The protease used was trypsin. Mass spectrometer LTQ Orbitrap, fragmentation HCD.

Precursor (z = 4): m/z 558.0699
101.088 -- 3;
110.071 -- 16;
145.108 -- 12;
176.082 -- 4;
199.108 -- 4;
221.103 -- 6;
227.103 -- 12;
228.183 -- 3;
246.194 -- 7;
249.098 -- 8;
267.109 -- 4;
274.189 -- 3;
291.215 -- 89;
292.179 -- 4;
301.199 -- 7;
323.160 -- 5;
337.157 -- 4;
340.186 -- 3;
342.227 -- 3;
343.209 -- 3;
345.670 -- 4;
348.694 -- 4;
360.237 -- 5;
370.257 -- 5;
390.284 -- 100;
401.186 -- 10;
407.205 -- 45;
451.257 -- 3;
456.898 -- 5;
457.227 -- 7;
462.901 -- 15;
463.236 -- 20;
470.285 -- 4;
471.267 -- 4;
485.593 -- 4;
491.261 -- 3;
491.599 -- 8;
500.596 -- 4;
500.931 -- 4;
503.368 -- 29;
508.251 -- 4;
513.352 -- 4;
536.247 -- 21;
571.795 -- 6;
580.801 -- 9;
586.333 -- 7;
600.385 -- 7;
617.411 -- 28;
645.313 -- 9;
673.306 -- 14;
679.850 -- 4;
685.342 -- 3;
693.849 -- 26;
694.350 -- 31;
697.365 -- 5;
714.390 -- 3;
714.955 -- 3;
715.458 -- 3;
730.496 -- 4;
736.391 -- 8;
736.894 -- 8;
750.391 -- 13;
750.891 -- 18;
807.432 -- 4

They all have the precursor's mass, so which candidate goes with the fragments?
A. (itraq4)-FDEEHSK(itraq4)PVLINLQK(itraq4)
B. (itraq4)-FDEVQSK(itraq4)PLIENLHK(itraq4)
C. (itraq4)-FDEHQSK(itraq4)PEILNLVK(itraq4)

C, peptide (itraq4)-FDEHQSK(itraq4)PEILNLVK(itraq4).

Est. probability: 99%
Explained peaks: 110.071 -> immonium H, 145.108 -> cleaved tag, 199.108 -> int PE-CO, 227.103 -> int PE, 249.098 -> int EH-H2O, 267.109 -> int EH, 274.189 -> y1-NH3, 291.215 -> y1, 292.179 -> b1, 337.157 -> b4++, 340.186 -> int PEI, 342.227 -> int SK(itraq4)-H2O, 360.237 -> int SK(itraq4), 370.257 -> int K(itraq4)P, 390.284 -> y2, 401.186 -> b5++, 407.205 -> b2, 462.901 -> b9+++, 463.236 -> b9+++ isotope, 500.596 -> b10+++, 500.931 -> b10+++ isotope, 503.368 -> y3, 508.251 -> a3, 536.247 -> b3, 571.795 -> b7-H2O++, 580.801 -> b7++, 586.333 -> int SK(itraq4)PE, 600.385 -> y4-NH3, 617.411 -> y4, 645.313 -> a4, 673.306 -> b4, 685.342 -> b9-NH3++, 693.849 -> b9++, 694.350 -> b9++ isotope, 714.955 -> y10++, 715.458 -> y10++ isotope, 730.496 -> y5, 750.391 -> b10++, 750.891 -> b10++ isotope